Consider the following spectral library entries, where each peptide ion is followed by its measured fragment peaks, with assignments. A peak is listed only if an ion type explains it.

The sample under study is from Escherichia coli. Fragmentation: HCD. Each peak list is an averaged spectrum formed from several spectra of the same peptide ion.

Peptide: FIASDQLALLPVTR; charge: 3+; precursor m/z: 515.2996
Peak: 120.081 / 100 = immonium F,
Peak: 158.093 / 3 = y1-NH3,
Peak: 159.077 / 3 = int. AS,
Peak: 169.133 / 10 = int. PV-CO,
Peak: 175.119 / 20 = y1,
Peak: 197.129 / 6 = int. PV,
Peak: 201.124 / 5 = int. VT,
Peak: 211.145 / 3 = int. LP,
Peak: 233.165 / 25 = a2,
Peak: 236.647 / 14 = y4 2+,
Peak: 242.150 / 4 = int. QL,
Peak: 244.093 / 7 = int. DQ,
Peak: 259.140 / 8 = y2-NH3,
Peak: 261.159 / 10 = b2,
Peak: 276.166 / 7 = y2,
Peak: 280.166 / 16 = int. PVT-H2O,
Peak: 298.177 / 4 = int. PVT,
Peak: 331.125 / 3 = int. SDQ,
Peak: 332.198 / 5 = b3,
Peak: 375.234 / 5 = y3,
Peak: 402.162 / 4 = int. ASDQ,
Peak: 455.262 / 10 = y4-NH3,
Peak: 472.289 / 83 = y4,
Peak: 534.253 / 3 = b5,
Peak: 585.375 / 22 = y5,
Peak: 644.307 / 4 = b6-H2O,
Peak: 645.296 / 3 = b6-NH3,
Peak: 662.312 / 10 = b6,
Peak: 698.458 / 27 = y6,
Peak: 769.494 / 20 = y7,
Peak: 775.401 / 4 = b7,
Peak: 846.435 / 4 = b8,
Peak: 882.582 / 4 = y8
How sure: almost certain

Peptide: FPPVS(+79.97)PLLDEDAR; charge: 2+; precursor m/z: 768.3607
Peak: 120.081 / 48 = immonium F,
Peak: 158.092 / 3 = y1-NH3,
Peak: 169.133 / 9 = int. PV-CO,
Peak: 175.119 / 20 = y1,
Peak: 197.128 / 6 = int. PV,
Peak: 217.133 / 73 = a2,
Peak: 245.128 / 38 = b2,
Peak: 246.156 / 87 = y2,
Peak: 294.181 / 8 = int. PPV,
Peak: 342.181 / 7 = b3,
Peak: 361.182 / 5 = y3,
Peak: 441.249 / 3 = b4,
Peak: 490.225 / 17 = y4,
Peak: 499.250 / 9 = y9-H3PO4 2+,
Peak: 510.270 / 10 = b5-H3PO4,
Peak: 548.785 / 3 = y10-H3PO4 2+,
Peak: 597.311 / 12 = y11-H3PO4 2+,
Peak: 605.252 / 11 = y5,
Peak: 645.837 / 54 = y12-H3PO4 2+,
Peak: 694.825 / 39 = y12 2+,
Peak: 718.336 / 12 = y6,
Peak: 928.472 / 63 = y8,
Peak: 997.494 / 20 = y9-H3PO4,
Peak: 1096.565 / 9 = y10-H3PO4,
Peak: 1193.615 / 100 = y11-H3PO4,
Peak: 1291.588 / 13 = y11
How sure: almost certain

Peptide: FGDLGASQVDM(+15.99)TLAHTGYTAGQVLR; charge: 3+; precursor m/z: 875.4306
Peak: 101.071 / 3 = immonium Q,
Peak: 110.072 / 3 = immonium H,
Peak: 120.081 / 31 = immonium F,
Peak: 136.076 / 3 = immonium Y,
Peak: 171.112 / 5 = int. LG,
Peak: 175.119 / 11 = y1,
Peak: 177.102 / 3 = a2,
Peak: 201.123 / 7 = int. DL-CO,
Peak: 205.098 / 13 = b2,
Peak: 229.118 / 5 = int. DL,
Peak: 320.124 / 100 = b3,
Peak: 462.235 / 3 = a5,
Peak: 490.229 / 6 = b5,
Peak: 533.271 / 3 = a6,
Peak: 561.266 / 8 = b6,
Peak: 572.352 / 3 = y5,
Peak: 601.815 / 5 = y11 2+,
Peak: 637.331 / 2 = y12 2+,
Peak: 643.390 / 5 = y6,
Peak: 744.431 / 10 = y7,
Peak: 785.916 / 6 = y15-CH4SO 2+,
Peak: 817.918 / 11 = y15 2+,
Peak: 892.959 / 7 = y17-CH4SO 2+,
Peak: 907.486 / 3 = y8,
Peak: 924.968 / 15 = y17 2+,
Peak: 925.463 / 18 = y17 2+ iso1,
Peak: 946.515 / 9 = y9-H2O,
Peak: 956.998 / 3 = y18-CH4SO 2+,
Peak: 964.523 / 30 = y9,
Peak: 980.485 / 9 = y18-NH3 2+,
Peak: 988.998 / 7 = y18 2+,
Peak: 1000.510 / 22 = y19-CH4SO 2+,
Peak: 1023.501 / 7 = y19-H2O 2+,
Peak: 1032.516 / 35 = y19 2+,
Peak: 1036.024 / 6 = y20-CH4SO 2+,
Peak: 1036.540 / 10 = y20-CH4SO 2+ iso1,
Peak: 1059.531 / 5 = y20-NH3 2+,
Peak: 1064.544 / 25 = y21-CH4SO 2+,
Peak: 1065.564 / 35 = y10,
Peak: 1068.035 / 14 = y20 2+,
Peak: 1087.534 / 8 = y21-H2O 2+,
Peak: 1096.546 / 38 = y21 2+,
Peak: 1202.622 / 27 = y11,
Peak: 1273.663 / 20 = y12,
Peak: 1386.739 / 3 = y13,
Peak: 1487.778 / 3 = y14
How sure: almost certain